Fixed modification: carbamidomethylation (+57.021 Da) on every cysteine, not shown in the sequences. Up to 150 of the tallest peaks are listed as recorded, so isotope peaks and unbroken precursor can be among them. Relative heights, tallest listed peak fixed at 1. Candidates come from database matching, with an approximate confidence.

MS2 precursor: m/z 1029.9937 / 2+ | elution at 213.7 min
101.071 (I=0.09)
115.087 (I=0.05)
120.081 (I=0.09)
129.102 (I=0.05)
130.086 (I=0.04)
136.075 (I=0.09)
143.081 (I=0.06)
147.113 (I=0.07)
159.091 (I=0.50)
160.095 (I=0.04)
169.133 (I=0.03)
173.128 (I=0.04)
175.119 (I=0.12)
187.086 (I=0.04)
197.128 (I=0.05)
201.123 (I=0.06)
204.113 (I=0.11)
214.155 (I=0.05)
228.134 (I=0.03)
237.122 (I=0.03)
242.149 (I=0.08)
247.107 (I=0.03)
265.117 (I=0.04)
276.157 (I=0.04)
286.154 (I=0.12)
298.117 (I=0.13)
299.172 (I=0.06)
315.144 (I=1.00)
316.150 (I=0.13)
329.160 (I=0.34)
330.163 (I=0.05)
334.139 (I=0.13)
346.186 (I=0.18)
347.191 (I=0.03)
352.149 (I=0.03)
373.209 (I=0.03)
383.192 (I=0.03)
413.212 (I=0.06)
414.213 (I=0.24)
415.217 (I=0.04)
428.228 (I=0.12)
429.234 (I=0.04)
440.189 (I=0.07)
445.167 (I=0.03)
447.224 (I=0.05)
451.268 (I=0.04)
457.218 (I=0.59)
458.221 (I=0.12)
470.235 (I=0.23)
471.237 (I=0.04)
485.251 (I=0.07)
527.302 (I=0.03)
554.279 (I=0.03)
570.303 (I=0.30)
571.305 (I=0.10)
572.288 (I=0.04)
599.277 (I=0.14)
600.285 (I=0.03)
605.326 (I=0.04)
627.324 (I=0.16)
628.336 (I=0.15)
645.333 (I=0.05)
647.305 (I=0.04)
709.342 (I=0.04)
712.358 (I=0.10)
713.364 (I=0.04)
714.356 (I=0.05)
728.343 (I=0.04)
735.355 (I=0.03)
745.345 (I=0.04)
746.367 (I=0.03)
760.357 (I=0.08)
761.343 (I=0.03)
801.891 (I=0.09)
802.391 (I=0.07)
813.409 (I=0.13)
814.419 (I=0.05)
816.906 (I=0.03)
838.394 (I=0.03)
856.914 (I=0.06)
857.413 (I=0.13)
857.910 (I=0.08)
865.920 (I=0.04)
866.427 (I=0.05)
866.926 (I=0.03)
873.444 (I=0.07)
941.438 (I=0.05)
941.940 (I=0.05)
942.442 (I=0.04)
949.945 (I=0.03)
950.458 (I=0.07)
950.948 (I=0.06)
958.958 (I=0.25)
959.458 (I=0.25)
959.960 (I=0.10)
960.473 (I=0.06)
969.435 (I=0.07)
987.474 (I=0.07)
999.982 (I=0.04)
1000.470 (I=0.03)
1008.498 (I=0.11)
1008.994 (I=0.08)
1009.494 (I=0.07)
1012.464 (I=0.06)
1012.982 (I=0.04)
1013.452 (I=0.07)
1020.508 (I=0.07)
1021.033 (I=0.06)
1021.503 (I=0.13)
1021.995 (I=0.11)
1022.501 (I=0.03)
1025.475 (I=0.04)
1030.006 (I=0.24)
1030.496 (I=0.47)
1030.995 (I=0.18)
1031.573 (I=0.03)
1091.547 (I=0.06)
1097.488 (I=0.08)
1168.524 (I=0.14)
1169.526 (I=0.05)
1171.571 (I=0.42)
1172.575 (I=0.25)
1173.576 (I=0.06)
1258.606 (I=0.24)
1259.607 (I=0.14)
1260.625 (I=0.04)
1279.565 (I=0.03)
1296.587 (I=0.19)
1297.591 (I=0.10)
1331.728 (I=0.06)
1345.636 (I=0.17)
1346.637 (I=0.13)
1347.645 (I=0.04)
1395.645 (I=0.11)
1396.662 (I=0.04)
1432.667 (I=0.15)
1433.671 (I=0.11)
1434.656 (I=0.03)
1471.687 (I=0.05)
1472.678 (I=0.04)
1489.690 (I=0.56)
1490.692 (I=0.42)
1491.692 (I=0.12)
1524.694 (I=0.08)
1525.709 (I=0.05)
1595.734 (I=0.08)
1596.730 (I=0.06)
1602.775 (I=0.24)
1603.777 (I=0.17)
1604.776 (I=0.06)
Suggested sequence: [Carbamyl]-VWQLGSSSPNFTLEGHEK - almost certain, 99%
Modifications: carbamylation on the N-terminus | Chemical formula: C91H135N25O30 | Explained intensity: 62% | From protein: Coatomer subunit beta' (COPB2, P35606) | Residues the ladder does not order: P9-N10
Annotation: imm Q (101.071), a1 (115.087), imm F (120.081), y1-H2O (129.102), y1-NH3 (130.086), b1 (143.081), y1 (147.113), imm W (159.091), imm W 13C (160.095), internal QL-CO (214.155), internal QL (242.149), y2 (276.157), internal QLG (299.172), internal WQ (315.144), internal WQ 13C (316.150), b2 (329.160), b2 13C (330.163), y3 (413.212), internal WQL (428.228), internal WQL 13C (429.234), b3-NH3 (440.189), b3 (457.218), b3 13C (458.221), y4 (470.235), y4 13C (471.237), internal WQLG (485.251), b4 (570.303), b4 13C (571.305), y5 (599.277), y5 13C (600.285), b5 (627.324), y6 (712.358), y6 13C (713.364), b6 (714.356), y14 2+ (745.345), y15 2+ (801.891), y15 2+ 13C (802.391), y7 (813.409), y7 13C (814.419), y16-H2O 2+ (856.914), y16-NH3 2+ (857.413), y16-NH3 2+ 13C (857.910), y16 2+ (865.920), y16 2+ 13C (866.427), y16 2+ 13C2 (866.926), y17-H2O 2+ (949.945), y17 2+ (958.958), y17 2+ 13C (959.458), y17 2+ 13C2 (959.960), y8 (960.473), y10 (1171.571), y10 13C (1172.575), y10 13C2 (1173.576), y11 (1258.606), y11 13C (1259.607), y12 (1345.636), y12 13C (1346.637), y12 13C2 (1347.645), y13 (1432.667), y13 13C (1433.671), y14-H2O (1471.687), y14 (1489.690), y14 13C (1490.692), y14 13C2 (1491.692), y15 (1602.775), y15 13C (1603.777), y15 13C2 (1604.776)

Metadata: Taxon: Homo sapiens. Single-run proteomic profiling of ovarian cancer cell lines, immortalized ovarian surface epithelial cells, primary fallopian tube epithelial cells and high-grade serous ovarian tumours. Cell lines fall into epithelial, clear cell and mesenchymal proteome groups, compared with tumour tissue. Conditions of this sample: material: cell line; strain: 59M. Enzyme used for proteolysis: trypsin. The data were collected using HCD fragmentation.